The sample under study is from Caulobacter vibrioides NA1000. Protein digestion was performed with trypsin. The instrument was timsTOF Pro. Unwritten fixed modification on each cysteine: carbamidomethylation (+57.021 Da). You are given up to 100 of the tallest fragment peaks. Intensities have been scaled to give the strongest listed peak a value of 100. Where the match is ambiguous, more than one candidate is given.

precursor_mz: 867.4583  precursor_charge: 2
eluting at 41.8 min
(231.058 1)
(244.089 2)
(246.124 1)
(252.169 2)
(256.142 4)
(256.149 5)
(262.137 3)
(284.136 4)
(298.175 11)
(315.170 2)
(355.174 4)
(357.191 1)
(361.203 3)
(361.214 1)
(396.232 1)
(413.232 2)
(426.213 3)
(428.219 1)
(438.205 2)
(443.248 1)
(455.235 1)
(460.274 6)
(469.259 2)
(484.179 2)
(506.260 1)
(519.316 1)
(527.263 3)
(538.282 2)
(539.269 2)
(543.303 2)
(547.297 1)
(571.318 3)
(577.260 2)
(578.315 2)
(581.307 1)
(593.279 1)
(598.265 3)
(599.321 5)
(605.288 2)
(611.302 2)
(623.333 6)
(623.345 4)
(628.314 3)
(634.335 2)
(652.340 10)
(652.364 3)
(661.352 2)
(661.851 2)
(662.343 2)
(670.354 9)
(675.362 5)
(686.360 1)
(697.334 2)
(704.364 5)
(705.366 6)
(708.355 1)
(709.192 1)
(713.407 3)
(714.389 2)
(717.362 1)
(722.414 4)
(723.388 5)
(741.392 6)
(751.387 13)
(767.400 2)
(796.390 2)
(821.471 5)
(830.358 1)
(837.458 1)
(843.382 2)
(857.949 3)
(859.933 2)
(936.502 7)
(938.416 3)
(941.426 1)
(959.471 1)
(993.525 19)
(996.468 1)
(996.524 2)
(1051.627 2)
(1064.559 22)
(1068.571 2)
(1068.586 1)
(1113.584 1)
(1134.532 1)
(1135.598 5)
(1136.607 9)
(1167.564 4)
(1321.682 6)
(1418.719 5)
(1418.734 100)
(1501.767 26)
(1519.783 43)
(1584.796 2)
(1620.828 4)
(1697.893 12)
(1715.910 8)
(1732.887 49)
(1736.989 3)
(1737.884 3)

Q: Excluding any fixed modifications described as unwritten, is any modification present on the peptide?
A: No modification to report.

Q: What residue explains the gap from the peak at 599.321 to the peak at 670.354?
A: gap=71.033; residue=alanine (A); residue mass=71.037

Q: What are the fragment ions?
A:
m/z 1418.734: y_13
m/z 1519.783: y_14
m/z 1501.767: y_14-18
m/z 1064.559: y_10
m/z 993.525: y_9
m/z 751.387: y_14-18^2
m/z 298.175: b_3-18
m/z 652.340: b_6-18
m/z 670.354: b_6
m/z 936.502: y_8
m/z 741.392: b_7
m/z 1321.682: y_12
m/z 460.274: y_4
m/z 599.321: b_5
m/z 1135.598: y_11
m/z 821.471: y_7
m/z 723.388: b_7-18
m/z 1620.828: y_15
m/z 355.174: internal PWA
m/z 722.414: y_6
m/z 623.345: y_5
m/z 262.137: y_2
m/z 598.265: internal PWAAGD
m/z 361.203: y_3
m/z 426.213: internal PWAA
m/z 661.851: y_12^2 isotope
m/z 413.232: b_4
m/z 661.352: y_12^2
m/z 581.307: b_5-18
m/z 443.248: y_4-17

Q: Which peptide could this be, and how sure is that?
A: ITTPWAAGDVVYVVDK
Posterior probability: 99%

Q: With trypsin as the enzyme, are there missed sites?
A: None present.

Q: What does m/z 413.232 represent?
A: The signal at m/z 413.232 corresponds to b_4, namely the first 4 residues (ITTP), charge 1+.